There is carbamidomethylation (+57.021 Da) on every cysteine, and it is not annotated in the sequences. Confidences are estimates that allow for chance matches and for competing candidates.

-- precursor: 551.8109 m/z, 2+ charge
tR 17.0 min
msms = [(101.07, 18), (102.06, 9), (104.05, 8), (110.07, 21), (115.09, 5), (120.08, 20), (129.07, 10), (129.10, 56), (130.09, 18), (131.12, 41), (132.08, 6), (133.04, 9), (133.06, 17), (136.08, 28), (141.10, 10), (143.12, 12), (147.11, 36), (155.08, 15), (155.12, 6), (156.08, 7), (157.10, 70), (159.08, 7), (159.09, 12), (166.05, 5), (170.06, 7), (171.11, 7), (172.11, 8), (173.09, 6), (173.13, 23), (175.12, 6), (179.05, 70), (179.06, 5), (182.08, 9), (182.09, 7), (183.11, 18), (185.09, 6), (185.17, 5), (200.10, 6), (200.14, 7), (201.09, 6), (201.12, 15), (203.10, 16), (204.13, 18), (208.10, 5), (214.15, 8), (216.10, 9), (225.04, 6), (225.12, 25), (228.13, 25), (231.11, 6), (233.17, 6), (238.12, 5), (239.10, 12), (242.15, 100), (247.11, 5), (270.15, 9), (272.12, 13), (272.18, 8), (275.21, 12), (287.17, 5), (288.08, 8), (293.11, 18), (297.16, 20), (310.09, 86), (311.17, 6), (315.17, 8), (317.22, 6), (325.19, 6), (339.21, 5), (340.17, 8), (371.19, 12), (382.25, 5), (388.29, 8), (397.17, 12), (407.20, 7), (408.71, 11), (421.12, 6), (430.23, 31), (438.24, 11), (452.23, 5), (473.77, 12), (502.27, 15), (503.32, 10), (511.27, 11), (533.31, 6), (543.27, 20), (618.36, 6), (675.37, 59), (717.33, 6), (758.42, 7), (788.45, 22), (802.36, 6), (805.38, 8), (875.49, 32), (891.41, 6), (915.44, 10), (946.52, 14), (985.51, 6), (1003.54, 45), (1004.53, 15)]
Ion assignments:
147.11  y1
275.21  y2
388.29  y3
503.32  y4
675.37  y6
788.45  y7
875.49  y8
438.24  y8^2
946.52  y9
473.77  y9^2
1003.54  y10
502.27  y10^2
157.10  b2
228.13  b3
315.17  b4
130.09  y1-NH3
297.16  b4-H2O
129.10  a2
200.14  a3
287.17  a4
216.10  GAS internal
288.08  GDD internal
Rank 1: VGASIGDDLKK, 99%
Mods: none | Formula: C47H83N13O17 | Precursor error: +3.9 ppm | Explained intensity: 32% | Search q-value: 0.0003 | Residues whose order the peaks leave open: G6-D7

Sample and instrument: enzyme=trypsin. Fragmentation was carried out by HCD, with Q Exactive HF as the instrument.